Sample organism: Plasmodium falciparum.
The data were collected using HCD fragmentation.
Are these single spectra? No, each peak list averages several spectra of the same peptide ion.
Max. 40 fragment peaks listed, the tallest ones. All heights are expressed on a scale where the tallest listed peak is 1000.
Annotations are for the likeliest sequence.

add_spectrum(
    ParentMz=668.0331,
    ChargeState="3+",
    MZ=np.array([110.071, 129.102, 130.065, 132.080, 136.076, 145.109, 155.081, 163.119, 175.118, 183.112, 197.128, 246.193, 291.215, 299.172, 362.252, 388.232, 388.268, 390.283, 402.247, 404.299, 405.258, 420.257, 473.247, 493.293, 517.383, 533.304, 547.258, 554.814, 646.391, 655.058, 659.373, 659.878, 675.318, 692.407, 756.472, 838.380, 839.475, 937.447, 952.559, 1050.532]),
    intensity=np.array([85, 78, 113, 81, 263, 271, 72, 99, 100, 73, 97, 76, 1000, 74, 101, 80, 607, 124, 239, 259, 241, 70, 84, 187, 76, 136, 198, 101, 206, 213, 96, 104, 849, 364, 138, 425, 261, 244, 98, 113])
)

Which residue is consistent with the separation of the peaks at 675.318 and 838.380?
Measured gap 163.062 versus residue mass 163.063: a match to tyrosine (Y).

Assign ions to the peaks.
y1 = 291.215 | y2 = 405.258 | y5 = 692.407 | y6 = 839.475 | y7 = 952.559 | b4 = 547.258 | b5 = 675.318 | b6 = 838.380 | b7 = 937.447 | b8 = 1050.532 | y2-NH3 = 388.232 | immonium Y = 136.076 | tag ion = 145.109

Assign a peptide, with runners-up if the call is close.
[iTRAQ4plex]-SNSNQYVLIFSLSNK[iTRAQ4plex], probability 0.99

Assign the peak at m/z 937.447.
m/z 937.447 is labelled b7, which refers to the first 7 residues (SNSNQYV), charge 1+.

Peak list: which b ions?
b4, b5, b6, b7 and b8.

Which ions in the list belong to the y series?
y1, y2, y5, y6 and y7.